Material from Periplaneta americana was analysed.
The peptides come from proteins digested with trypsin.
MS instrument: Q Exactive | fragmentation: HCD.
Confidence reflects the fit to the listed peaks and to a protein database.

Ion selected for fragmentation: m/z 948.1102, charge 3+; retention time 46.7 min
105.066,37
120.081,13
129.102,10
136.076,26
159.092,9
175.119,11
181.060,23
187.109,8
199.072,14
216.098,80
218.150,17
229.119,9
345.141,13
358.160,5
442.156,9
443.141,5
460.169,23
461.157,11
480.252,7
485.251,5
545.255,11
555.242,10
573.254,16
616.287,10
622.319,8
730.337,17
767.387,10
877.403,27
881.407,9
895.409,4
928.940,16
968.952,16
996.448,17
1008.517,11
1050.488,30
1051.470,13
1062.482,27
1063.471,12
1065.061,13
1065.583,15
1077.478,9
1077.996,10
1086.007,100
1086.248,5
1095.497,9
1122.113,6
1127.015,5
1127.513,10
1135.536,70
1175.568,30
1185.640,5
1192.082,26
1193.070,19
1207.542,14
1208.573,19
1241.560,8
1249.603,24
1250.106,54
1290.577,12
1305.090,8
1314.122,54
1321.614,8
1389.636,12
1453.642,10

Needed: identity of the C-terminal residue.
It is arginine (R).

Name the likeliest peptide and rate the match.
SQEDLVAYFREDVDLNAFNMYFR (almost certain, 99%)

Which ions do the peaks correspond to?
* 175.119 = y1
* 485.251 = y3
* 616.287 = y4
* 730.337 = y5
* 877.403 = y6
* 1062.482 = y8
* 1175.568 = y9
* 1290.577 = y10
* 895.409 = y14++
* 968.952 = y15++
* 1050.488 = y16++
* 1086.007 = y17++
* 1135.536 = y18++
* 1192.082 = y19++
* 1249.603 = y20++
* 1314.122 = y21++
* 216.098 = b2
* 345.141 = b3
* 460.169 = b4
* 573.254 = b5
* 1453.642 = b12
* 1077.478 = y17-NH3++
* 1127.015 = y18-NH3++
* 1305.090 = y21-H2O++
* 199.072 = b2-NH3
* 442.156 = b4-H2O
* 443.141 = b4-NH3
* 555.242 = b5-H2O
* 1321.614 = b11-NH3
* 545.255 = a5
* 229.119 = internal DL
* 358.160 = internal EDL
* 120.081 = F immonium
* 136.076 = Y immonium
* 1127.513 = y18-NH3++ iso1
* 1250.106 = y20++ iso1